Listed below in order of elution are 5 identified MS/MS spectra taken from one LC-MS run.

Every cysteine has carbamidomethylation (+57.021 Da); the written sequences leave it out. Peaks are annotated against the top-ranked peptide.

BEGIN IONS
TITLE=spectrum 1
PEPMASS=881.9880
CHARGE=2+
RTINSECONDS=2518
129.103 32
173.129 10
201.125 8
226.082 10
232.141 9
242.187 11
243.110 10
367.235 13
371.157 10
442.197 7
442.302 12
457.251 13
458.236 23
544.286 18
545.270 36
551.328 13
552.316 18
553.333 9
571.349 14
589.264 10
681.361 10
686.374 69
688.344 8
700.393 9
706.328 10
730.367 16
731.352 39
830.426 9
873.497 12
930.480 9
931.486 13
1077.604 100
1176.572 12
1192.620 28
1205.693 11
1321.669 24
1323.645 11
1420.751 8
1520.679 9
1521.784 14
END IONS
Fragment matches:
ion	m/z
y4	552.316
y5	681.361
y9	1077.604
y10	1192.620
y11	1321.669
y12	1420.751
y13	1521.784
b2	242.187
b4	442.302
b5	571.349
b6	686.374
b5-H2O	553.333
internal-TV-CO	173.129
internal-TV	201.125
Proposed peptide: KLTVEDPVTVEYITR - near certain

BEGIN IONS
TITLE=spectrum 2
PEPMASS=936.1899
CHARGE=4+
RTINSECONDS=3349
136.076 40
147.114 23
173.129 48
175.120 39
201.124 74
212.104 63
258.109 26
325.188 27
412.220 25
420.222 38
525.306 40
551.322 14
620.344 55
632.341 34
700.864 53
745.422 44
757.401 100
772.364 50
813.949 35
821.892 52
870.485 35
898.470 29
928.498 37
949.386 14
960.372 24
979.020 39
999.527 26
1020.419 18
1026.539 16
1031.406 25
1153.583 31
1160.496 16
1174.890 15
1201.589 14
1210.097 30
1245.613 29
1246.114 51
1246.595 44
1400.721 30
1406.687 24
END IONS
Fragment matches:
ion	m/z
y1	175.120
y4	420.222
y6	620.344
y7	757.401
y8	870.485
y9	999.527
y13	1400.721
y13++	700.864
y15++	813.949
y17++	928.498
y18++	979.020
y22++	1210.097
y23++	1245.613
b4	412.220
y22-NH3++	1201.589
internal-IS-CO	173.129
internal-IS	201.124
internal-PN	212.104
internal-AAD	258.109
internal-PNI	325.188
imm(Y)	136.076
y23++ M+1	1246.114
Proposed peptide: SPNIYCCGAGTAADTDMTTQLISSNLELHSLSTGR - very likely

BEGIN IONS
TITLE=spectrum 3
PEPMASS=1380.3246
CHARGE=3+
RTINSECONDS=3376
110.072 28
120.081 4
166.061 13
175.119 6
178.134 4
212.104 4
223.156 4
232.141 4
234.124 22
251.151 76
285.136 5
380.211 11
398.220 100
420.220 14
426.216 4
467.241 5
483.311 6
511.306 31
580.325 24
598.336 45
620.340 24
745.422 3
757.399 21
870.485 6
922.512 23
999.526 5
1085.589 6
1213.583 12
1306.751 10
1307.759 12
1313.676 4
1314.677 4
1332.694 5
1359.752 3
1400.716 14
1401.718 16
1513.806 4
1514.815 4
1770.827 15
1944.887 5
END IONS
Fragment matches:
ion	m/z
y1	175.119
y2	232.141
y4	420.220
y6	620.340
y7	757.399
y8	870.485
y9	999.526
y12	1313.676
y13	1400.716
y14	1513.806
b2	285.136
b3	398.220
y33-NH3++	1770.827
b3-H2O	380.211
b4-H2O	467.241
b4-H2O++	234.124
internal-PN	212.104
internal-LH-CO	223.156
internal-LH	251.151
imm(H)	110.072
imm(F)	120.081
y12 M+1	1314.677
y13 M+1	1401.718
y14 M+1	1514.815
Proposed peptide: HFISPNIYCCGAGTAADTDMTTQLISSNLELHSLSTGR - very likely

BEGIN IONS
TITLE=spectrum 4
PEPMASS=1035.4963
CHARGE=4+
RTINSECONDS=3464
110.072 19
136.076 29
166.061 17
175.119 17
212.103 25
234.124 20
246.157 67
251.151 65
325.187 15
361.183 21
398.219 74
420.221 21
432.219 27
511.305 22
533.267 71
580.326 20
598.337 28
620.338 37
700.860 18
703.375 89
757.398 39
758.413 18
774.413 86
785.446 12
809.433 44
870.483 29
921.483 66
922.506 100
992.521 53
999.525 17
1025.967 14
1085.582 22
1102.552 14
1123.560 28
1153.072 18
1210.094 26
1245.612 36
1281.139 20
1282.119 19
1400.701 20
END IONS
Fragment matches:
ion	m/z
y1	175.119
y4	420.221
y6	620.338
y7	757.398
y8	870.483
y9	999.525
y13++	700.860
y22++	1210.094
y23++	1245.612
y24++	1281.139
b3	398.219
b7	809.433
b4-H2O++	234.124
internal-PNI	325.187
imm(H)	110.072
imm(Y)	136.076
Proposed peptide: HFISPNIYCCGAGTAADTDMTTQLISSNLELHSLSTGR - very likely

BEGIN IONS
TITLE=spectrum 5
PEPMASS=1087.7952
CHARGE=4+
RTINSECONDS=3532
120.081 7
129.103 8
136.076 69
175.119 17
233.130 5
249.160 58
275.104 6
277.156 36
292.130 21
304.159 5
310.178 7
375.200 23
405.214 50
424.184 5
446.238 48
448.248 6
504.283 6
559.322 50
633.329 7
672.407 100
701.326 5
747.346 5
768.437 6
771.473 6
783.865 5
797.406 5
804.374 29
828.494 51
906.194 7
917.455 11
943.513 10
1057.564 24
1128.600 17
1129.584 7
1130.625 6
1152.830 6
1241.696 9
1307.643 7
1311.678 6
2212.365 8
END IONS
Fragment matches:
ion	m/z
y1	175.119
y2	304.159
y3	375.200
y4	446.238
y5	559.322
y6	672.407
y7	771.473
y8	828.494
y9	943.513
y10	1057.564
y11	1128.600
y12	1241.696
internal-LY-CO	249.160
internal-LY	277.156
internal-YQ	292.130
internal-LYQ	405.214
internal-LYQV	504.283
imm(F)	120.081
imm(Y)	136.076
Proposed peptide: (ac)-TIFSPEGRLYQVEYAMEAIGHAGTCLGILANDGVLLAAER - very likely

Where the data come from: The sample was taken from Homo sapiens. The experiment used HCD for fragmentation.